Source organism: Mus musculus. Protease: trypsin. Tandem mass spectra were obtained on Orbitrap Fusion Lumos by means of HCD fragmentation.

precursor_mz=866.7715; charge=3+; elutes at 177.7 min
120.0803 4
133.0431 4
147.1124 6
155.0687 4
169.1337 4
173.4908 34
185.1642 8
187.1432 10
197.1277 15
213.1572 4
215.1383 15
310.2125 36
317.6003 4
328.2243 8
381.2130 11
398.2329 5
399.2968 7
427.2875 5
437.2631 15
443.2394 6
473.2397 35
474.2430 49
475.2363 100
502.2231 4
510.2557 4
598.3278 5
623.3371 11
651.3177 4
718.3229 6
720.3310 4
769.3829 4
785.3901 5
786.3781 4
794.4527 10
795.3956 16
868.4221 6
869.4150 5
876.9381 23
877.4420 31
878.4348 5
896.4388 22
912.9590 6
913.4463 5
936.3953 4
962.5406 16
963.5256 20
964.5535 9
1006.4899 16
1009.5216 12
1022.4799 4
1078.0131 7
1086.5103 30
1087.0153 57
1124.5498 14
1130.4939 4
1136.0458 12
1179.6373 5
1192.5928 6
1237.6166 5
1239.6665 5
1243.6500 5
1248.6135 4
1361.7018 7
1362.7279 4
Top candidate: LTLVC[Carbamidomethyl]STAPGPLELDLTGDLESFK with a sodium ion in place of a proton (+21.982 Da); the site is not settled [90%]
From protein: Rho GDP-dissociation inhibitor 1 (Arhgdia, Q99PT1)
Protein positions: 75-98
Measured neutral mass: 2597.293 Da
Fragment matches: y1 (147.1124), y3 (381.2130), y4 (510.2557), y5 (623.3371), y7 (795.3956), y8 (896.4388), y9 (1009.5216), y10 (1124.5498), y11 (1237.6166), y16++ (876.9381), y19++ (1006.4899), y20++ (1086.5103), y21++ (1136.0458), y22++ (1192.5928), b2 (215.1383), b3 (328.2243), b4 (427.2875), b13 (1361.7018), y8-H2O (878.4348), y16-NH3++ (868.4221), y20-NH3++ (1078.0131), b2-H2O (197.1277), b3-H2O (310.2125), a2 (187.1432), a4 (399.2968), Imm-F (120.0803), Imm-C(cam) (133.0431), y16++ isotope (877.4420), y20++ isotope (1087.0153)